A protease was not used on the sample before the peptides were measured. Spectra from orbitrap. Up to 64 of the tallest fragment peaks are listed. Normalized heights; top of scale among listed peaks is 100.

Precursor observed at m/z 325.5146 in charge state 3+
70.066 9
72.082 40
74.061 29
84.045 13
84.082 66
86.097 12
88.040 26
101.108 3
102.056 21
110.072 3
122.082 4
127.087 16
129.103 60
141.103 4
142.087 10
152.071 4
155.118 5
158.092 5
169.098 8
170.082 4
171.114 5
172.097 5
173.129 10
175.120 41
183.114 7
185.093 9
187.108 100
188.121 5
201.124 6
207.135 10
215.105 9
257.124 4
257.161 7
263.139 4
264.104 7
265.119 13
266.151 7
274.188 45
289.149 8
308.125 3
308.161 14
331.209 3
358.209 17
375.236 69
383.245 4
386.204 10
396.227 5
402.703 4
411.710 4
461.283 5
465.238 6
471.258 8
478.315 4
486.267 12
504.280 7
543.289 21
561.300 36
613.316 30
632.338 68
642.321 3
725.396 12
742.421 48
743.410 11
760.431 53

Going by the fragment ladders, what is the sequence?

The precursor is at m/z 325.5146, its charge is 3+, and its neutral mass is 973.522 Da.

In the y series, reading runs from the C-terminus and begins at water plus a proton (19.018):
y1 175.120: +156.102 = R
y2 274.188: +99.068 = V
y3 375.236: +101.048 = T
y4 504.280: +129.044 = E
y5 561.300: +57.020 = G
y6 632.338: +71.038 = A
y7 760.431: +128.093 = K
Taking the last y ion from MH+ leaves 214.10 = tentatively D + V, order unknown

b series read N-terminus first; origin at a proton (1.007):
b2 215.105: +214.098 = tentatively D + V, order unknown
b 471.258: +256.153 = tentatively K + Q, order unknown

So far the sequence reads <gap 214.098>KAGETVR, with masses in place of the unread parts.

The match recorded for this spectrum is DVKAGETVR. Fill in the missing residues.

214.098 = DV (calculated 214.095)
Calculated mass 973.519 Da; observed 973.522 Da.

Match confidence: confident
Ions assigned: immonium V (72.082), immonium T (74.061), immonium E-H2O (84.045), immonium K-NH3 (84.082), a1 (88.040), immonium K (101.108), immonium E (102.056), y1-NH3 (158.092), internal TV-CO (173.129), y1 (175.120), internal TV-H2O (183.114), a2 (187.108), y3++ (188.121), internal TV (201.124), b2 (215.105), y2-NH3 (257.161), y2 (274.188), y6-NH3++ (308.161), y3-NH3 (358.209), y3 (375.236), internal KAGE (386.204), b4-H2O (396.227), b5 (471.258), y4-H2O (486.267), y4 (504.280), y5-H2O (543.289), y5 (561.300), y6 (632.338), y7-H2O (742.421), y7-NH3 (743.410), y7 (760.431)